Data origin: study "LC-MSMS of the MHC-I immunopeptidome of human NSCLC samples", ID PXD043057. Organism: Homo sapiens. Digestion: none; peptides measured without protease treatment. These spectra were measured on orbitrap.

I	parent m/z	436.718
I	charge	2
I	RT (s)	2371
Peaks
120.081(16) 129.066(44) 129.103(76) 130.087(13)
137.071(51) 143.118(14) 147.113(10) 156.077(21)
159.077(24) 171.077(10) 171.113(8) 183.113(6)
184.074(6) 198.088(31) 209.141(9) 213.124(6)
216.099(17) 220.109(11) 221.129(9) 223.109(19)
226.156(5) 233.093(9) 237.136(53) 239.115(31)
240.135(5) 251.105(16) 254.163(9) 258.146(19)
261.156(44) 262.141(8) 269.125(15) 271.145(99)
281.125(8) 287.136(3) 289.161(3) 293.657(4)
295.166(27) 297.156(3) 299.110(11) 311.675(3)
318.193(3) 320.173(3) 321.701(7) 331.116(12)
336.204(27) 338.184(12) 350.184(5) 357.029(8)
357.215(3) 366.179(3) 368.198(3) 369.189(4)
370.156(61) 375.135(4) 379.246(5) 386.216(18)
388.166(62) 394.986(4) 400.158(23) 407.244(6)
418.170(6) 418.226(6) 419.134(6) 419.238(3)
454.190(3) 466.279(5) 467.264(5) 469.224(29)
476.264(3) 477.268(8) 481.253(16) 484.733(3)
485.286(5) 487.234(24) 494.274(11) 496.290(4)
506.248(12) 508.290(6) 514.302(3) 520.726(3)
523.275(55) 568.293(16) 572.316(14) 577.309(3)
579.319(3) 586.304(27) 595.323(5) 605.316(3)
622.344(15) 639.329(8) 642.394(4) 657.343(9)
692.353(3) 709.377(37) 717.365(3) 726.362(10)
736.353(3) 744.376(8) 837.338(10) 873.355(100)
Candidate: GASAVVHTM (confidence 0.99)
Modified residues: none
Molecular formula: C36H61N11O12S
Bonds covered: 6 of 8
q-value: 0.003
Source protein: Probable E3 ubiquitin-protein ligase HERC1 (HERC1, Q15751)
Taxon: Homo sapiens
Order not fixed by the main ion series: G1-A2, T8-M9
Explained peaks:
* 251.105 = y2
* 388.166 = y3
* 487.234 = y4
* 586.304 = y5
* 293.657 = y5^2
* 657.343 = y6
* 744.376 = y7
* 129.066 = b2
* 216.099 = b3
* 287.136 = b4
* 233.093 = y2-H2O
* 370.156 = y3-H2O
* 469.224 = y4-H2O
* 568.293 = y5-H2O
* 639.329 = y6-H2O
* 320.173 = y6-H2O^2
* 726.362 = y7-H2O
* 198.088 = b3-H2O
* 269.125 = b4-H2O
* 368.198 = b5-H2O
* 467.264 = b6-H2O
* 240.135 = int(SAV-H2O)
* 258.146 = int(SAV)
* 336.204 = int(VVH)
* 338.184 = int(VHT)
* 357.215 = int(SAVV)
* 407.244 = int(AVVH)